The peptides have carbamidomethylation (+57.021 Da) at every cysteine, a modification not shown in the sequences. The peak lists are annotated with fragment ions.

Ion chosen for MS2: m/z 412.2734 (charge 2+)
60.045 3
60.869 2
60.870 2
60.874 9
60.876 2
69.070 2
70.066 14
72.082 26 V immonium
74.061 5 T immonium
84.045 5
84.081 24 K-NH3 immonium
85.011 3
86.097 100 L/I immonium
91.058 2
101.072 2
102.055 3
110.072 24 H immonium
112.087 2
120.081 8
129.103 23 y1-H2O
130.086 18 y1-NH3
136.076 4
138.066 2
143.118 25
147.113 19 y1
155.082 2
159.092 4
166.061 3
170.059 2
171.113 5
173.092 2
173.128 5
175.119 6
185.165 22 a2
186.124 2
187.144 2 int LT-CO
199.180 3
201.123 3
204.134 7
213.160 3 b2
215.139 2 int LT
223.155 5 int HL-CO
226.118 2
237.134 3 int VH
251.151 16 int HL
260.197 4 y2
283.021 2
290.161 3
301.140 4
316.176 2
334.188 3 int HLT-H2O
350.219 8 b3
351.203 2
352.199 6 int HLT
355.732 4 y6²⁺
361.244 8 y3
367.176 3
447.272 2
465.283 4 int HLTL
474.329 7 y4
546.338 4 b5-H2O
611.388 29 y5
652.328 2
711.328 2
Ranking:
- LVHLTLK: 99%
Chemical formula: C39H70N10O9
Monoisotopic mass: 822.5327 Da
Neutral mass: 822.532 Da
Order not shown by the fragments: none

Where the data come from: Origin (species): Mus musculus. The study identifies proteins that interact with PDCD5 in mouse testis. PDCD5 was immunoprecipitated from wild type mouse testis and the co-purified proteins were identified by LC-MS/MS. Protease for the digest: trypsin. Spectra from Q Exactive Plus. Fragments with a clear isotope pattern were recalculated as singly charged ions.